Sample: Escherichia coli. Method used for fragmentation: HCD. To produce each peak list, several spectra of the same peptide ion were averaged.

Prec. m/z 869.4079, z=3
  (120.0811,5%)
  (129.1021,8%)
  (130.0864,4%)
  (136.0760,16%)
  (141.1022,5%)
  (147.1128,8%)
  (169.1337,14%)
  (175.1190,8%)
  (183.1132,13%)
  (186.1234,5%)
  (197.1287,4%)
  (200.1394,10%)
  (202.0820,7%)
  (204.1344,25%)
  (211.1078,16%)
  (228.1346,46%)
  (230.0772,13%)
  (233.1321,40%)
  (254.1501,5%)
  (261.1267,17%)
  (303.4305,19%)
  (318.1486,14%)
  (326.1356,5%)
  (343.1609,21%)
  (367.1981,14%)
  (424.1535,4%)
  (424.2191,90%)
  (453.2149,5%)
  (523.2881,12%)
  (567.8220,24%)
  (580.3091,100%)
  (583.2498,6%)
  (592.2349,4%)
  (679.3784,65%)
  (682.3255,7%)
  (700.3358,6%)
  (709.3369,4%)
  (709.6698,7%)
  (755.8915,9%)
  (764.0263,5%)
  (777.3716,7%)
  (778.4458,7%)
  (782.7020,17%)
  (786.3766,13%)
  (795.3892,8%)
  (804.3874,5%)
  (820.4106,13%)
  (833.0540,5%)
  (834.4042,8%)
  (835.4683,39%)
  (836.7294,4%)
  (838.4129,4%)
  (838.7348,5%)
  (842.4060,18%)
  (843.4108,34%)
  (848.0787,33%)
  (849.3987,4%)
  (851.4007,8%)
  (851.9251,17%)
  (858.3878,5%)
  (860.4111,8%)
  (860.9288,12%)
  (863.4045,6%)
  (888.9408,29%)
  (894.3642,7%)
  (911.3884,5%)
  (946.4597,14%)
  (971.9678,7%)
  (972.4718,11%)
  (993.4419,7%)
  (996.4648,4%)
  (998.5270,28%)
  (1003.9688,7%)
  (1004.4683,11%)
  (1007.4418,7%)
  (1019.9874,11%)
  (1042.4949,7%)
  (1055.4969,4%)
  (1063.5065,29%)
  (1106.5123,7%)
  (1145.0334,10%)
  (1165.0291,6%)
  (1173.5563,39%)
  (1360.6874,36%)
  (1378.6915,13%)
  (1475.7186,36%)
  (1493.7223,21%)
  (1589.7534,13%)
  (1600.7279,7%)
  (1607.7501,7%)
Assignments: 175.1190 [y1 +R] | 567.8220 [y9 2+] | 755.8915 [y12 2+ +FND] | 820.4106 [y13 2+ +E] | 888.9408 [y14 2+ +H] | 946.4597 [y15 2+ +D] | 1019.9874 [y16 2+ +F] | 1063.5065 [y17 2+ +S] | 1145.0334 [y18 2+ +Y] | 1173.5563 [y19 2+ +G] | 782.7020 [y19 3+] | 261.1267 [b2 +M[+15.9949]I] | 318.1486 [b3 +G] | 1165.0291 [y19-NH3 2+] | 197.1287 [b2-CH4SO] | 254.1501 [b3-CH4SO] | 233.1321 [a2] | 848.0787 [p-CH4SO 3+] | 863.4045 [p-H2O 3+] | 120.0811 [immonium F] | 136.0760 [immonium Y]
Best match: M[+15.9949]IGYSFDHEFNDTFTVRQNLR
Estimated probability: 99%
Explained intensity: 26%
Order taken from the database: M1-I2, F10-D12, T13-L20